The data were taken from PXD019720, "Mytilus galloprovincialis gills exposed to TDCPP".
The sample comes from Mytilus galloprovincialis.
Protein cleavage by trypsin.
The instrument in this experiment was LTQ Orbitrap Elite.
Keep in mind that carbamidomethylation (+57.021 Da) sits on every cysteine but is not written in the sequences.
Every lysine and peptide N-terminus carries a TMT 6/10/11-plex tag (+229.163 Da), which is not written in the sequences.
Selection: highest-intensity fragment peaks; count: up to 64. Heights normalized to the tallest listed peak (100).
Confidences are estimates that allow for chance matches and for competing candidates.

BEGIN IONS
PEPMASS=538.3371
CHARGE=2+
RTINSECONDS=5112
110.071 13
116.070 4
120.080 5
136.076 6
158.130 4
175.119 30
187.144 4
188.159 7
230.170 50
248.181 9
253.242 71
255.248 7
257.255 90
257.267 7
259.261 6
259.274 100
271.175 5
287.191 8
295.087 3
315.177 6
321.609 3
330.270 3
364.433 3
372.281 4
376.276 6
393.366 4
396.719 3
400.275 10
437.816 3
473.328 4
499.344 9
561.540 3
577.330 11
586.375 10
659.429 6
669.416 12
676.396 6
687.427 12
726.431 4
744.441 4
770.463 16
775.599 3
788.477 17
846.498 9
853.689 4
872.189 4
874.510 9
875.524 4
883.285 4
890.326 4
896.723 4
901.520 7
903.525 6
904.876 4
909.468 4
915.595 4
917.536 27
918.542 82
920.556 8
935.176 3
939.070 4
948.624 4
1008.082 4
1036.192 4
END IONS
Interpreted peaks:
  175.12 y1
  577.33 y5
  676.40 y6
  287.19 b1
  400.28 b2
  499.34 b3
  586.38 b4
  687.43 b5
  788.48 b6
  271.18 y2-NH3
  669.42 b5-H2O
  770.46 b6-H2O
  372.28 a2
  659.43 a5
  230.17 cleaved tag
Proposed peptides:
#1 GLVSTTLR: 99%
Modified residues: only the fixed ones
Elemental formula: C44[13C]4H87N12[15N]O14
Calculated monoisotopic mass: 1074.6600 Da
Mass error: -0.3 ppm
Intensity explained: 26%
Bond coverage: 7 of 7
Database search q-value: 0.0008
From protein: CD80-like immunoglobulin C2-set domain-containing protein (MGAL_10B046992, A0A8B6GVE1)
Location: 322-329
Observed mass: 1074.660 Da
Order not fixed by the main ion series: none